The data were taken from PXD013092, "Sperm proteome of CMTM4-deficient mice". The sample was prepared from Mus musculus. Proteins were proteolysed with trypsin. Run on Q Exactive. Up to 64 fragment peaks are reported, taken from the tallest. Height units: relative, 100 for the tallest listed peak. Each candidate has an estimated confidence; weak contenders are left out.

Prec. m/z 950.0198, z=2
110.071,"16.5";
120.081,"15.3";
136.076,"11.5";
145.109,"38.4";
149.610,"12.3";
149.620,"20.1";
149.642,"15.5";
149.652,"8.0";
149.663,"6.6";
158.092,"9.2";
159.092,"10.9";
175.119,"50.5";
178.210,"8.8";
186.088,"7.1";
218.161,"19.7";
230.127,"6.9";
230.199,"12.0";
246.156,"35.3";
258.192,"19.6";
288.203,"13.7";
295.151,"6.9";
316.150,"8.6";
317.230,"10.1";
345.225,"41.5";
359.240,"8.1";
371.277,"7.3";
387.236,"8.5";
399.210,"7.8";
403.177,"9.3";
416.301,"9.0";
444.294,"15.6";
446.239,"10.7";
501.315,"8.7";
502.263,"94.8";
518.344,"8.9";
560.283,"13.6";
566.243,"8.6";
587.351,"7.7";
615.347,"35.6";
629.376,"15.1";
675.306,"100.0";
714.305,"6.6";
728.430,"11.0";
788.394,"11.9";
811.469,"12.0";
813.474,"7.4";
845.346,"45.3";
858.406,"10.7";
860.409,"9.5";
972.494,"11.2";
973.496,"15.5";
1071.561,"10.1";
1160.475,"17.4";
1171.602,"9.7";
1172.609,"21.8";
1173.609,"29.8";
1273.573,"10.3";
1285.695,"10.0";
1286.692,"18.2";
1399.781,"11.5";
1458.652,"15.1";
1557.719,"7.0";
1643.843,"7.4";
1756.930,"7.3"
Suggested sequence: (itraq4)-LEDLITVITQTESHR [0.99]
Mods: an iTRAQ 4-plex tag on the N-terminus
Theoretical neutral mass: 1898.0231 Da
Share of listed intensity explained: 33%
Cleavages seen: 8 of 14
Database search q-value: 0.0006
Fragment assignments:
| m/z | ion |
|---|---|
| 110.07 | imm. H |
| 145.11 | whole tag |
| 158.09 | y1-NH3 |
| 175.12 | y1 |
| 230.20 | a1 |
| 258.19 | b1 |
| 295.15 | y2-NH3 |
| 359.24 | a2 |
| 387.24 | b2 |
| 399.21 | y3 |
| 502.26 | b3 |
| 587.35 | a4 |
| 615.35 | b4 |
| 728.43 | b5 |
| 811.47 | b6-H2O |
| 858.41 | y7 |
| 1171.60 | y10 |